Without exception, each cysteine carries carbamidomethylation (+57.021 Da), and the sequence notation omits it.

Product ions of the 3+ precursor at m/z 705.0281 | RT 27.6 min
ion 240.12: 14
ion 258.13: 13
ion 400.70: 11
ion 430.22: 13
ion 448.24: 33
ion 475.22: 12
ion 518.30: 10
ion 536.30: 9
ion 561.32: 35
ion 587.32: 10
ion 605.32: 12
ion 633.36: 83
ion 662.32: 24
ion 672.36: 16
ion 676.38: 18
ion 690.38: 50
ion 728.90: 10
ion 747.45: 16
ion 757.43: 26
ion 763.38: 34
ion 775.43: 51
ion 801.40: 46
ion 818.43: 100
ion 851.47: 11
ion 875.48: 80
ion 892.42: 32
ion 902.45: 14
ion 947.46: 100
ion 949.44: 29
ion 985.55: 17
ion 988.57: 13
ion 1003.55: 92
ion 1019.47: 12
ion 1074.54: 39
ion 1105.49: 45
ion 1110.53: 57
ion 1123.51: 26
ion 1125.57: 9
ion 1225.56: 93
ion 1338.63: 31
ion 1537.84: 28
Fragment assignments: 448.24: y4 | 561.32: y5 | 690.38: y6 | 818.43: y7 | 947.46: y8 | 1110.53: y9 | 1225.56: y10 | 1338.63: y11 | 605.32: b5 | 775.43: b7 | 1003.55: b9 | 672.36: y6-H2O | 801.40: y7-NH3 | 400.70: y7-H2O++ | 587.32: b5-H2O | 757.43: b7-H2O | 985.55: b9-H2O
Best hit: EKLAYVALDYEQELETAK
Est. probability: 0.99
Modified residues: none | Residues the ladder does not order: E1-Y5, V6-A7, E15-K18

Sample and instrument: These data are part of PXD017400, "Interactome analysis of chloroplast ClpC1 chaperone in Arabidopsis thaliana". The biological source of the sample is Arabidopsis thaliana. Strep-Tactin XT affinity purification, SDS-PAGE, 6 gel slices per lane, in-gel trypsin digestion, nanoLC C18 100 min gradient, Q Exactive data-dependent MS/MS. The sample: material: rosette leaf, StrepTactin affinity eluate. The digesting enzyme was trypsin. For these measurements the instrument was Q Exactive.